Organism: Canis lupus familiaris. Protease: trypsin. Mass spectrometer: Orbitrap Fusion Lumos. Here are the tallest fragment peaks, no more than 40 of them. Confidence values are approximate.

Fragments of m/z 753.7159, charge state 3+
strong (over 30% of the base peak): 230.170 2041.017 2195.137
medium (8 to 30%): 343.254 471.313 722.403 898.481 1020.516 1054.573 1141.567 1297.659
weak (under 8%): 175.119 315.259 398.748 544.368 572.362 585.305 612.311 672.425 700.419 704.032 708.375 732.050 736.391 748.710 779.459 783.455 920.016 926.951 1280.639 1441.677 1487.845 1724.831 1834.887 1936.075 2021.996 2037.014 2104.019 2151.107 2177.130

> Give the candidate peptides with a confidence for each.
{"(+229.16)-LQTQM(+15.99)DQDEETK(+229.16)YR": "99%"}

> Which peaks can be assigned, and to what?
- 175.119: y1+
- 230.170: tag ion
- 315.259: a1+
- 343.254: b1+
- 398.748: y4++
- 471.313: b2+
- 544.368: a3+
- 572.362: b3+
- 585.305: y7++
- 672.425: a4+
- 700.419: b4+
- 779.459: y4-NH3+
- 783.455: b5-CH4SO+
- 898.481: b6-CH4SO+
- 1054.573: y6+
- 1141.567: b8-CH4SO+
- 1280.639: y8-NH3+
- 1297.659: y8+
- 1724.831: y12-CH4SO+